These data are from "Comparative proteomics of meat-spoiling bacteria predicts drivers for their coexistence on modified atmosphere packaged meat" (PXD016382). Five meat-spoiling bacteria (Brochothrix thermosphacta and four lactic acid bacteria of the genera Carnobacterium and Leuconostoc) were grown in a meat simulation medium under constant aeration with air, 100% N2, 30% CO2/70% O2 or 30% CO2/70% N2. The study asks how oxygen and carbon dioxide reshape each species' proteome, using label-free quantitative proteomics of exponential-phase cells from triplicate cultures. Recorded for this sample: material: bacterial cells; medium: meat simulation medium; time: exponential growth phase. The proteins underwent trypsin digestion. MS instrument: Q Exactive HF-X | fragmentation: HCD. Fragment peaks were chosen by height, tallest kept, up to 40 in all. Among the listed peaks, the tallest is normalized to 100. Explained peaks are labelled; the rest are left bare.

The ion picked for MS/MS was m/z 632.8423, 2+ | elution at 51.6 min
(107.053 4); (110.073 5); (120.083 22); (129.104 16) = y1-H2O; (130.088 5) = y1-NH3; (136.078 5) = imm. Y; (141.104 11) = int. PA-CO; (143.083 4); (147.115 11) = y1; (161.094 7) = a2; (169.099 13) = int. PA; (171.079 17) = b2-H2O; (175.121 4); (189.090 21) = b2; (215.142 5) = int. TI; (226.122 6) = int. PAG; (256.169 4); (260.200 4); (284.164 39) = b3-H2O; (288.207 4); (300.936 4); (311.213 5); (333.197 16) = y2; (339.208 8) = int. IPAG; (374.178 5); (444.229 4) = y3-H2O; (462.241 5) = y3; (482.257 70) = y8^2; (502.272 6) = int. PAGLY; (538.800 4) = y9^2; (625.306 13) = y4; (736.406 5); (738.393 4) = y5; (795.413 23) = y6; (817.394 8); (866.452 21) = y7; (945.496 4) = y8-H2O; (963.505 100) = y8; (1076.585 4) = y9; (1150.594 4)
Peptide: STIPAGLYEWK
Assignment confidence: high
Mods: none | Error: +15.9 ppm | Intensity explained: 84% | Bonds covered: 9 of 10 | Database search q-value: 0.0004 | Protein match: Ribonucleoside-diphosphate reductase (nrdE, A0AAW9JVT6) | Neutral mass: 1263.670 Da